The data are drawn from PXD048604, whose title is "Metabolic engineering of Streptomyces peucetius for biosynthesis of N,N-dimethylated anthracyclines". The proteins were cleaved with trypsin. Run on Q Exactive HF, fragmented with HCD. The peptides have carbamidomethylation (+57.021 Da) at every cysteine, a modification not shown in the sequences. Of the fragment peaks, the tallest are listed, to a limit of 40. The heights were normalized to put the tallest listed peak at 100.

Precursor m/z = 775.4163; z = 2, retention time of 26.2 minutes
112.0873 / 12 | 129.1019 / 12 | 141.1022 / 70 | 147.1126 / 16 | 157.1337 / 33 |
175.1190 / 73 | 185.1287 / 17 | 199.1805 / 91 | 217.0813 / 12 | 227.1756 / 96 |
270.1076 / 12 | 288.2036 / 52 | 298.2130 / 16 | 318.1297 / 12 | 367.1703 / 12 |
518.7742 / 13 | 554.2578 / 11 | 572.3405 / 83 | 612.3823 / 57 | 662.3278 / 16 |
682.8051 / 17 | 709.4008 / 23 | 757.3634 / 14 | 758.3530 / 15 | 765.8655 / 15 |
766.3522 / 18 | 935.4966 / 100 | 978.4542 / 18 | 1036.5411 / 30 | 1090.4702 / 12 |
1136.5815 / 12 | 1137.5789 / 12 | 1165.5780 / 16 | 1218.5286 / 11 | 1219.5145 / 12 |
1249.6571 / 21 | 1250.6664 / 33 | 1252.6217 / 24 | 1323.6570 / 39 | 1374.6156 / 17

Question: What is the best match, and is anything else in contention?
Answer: {"LLASETPEHPQTVK": "near certain"}

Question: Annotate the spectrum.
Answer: {"935.4966": "y8", "227.1756": "b2", "199.1805": "a2", "572.3405": "y5", "1323.6570": "y12", "157.1337": "int(LA-28)", "1036.5411": "y9", "1252.6217": "y11", "709.4008": "y6", "185.1287": "int(LA)", "298.2130": "b3", "662.3278": "y12(2+)", "1165.5780": "y10", "147.1126": "y1", "518.7742": "y9(2+)", "318.1297": "int(SET)", "129.1019": "y1-18", "217.0813": "int(SE)"}

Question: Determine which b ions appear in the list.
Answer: b2 and b3.

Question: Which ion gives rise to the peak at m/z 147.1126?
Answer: m/z 147.1126 is assigned as y1, that is, the last residue (K), charge 1+.

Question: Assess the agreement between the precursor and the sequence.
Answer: The calculated m/z comes out at 775.4147, for an error of +2.1 ppm.

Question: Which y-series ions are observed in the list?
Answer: y1, y5, y6, y8, y9, y10, y11 and y12.